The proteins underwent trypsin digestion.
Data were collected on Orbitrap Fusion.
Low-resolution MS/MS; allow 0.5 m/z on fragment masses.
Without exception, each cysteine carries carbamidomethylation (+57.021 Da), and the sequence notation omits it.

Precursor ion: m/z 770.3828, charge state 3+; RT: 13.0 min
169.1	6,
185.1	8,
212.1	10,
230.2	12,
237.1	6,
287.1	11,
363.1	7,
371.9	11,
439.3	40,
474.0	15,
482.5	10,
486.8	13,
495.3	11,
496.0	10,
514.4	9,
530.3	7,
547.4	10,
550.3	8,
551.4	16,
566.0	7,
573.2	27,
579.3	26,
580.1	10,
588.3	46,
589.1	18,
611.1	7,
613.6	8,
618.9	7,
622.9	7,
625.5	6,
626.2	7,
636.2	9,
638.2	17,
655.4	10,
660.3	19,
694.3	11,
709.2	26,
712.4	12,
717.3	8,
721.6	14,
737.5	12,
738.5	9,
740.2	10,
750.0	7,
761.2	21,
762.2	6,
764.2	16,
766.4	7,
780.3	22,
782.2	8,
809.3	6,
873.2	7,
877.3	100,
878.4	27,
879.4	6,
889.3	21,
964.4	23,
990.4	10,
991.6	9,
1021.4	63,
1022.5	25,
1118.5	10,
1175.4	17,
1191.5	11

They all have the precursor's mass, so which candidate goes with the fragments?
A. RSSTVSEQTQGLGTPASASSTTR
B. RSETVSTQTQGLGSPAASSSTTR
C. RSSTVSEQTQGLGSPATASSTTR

Option B, RSETVSTQTQGLGSPAASSSTTR.

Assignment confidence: 0.99
Fragment matches:
b5^2+: 287.1
y9^2+: 439.3
b5: 573.2
b11-18^2+: 579.3
b11^2+: 588.3
y6: 638.2
b6 or y14^2+: 660.3
y7: 709.2
b14^2+: 717.3
b7: 761.2
b7 M+1: 762.2
y8: 780.3
y9: 877.3
y9 M+1: 878.4
b8: 889.3
y10: 964.4
b9: 990.4
y11: 1021.4
y11 M+1: 1022.5
b10: 1118.5
b11: 1175.4
y13: 1191.5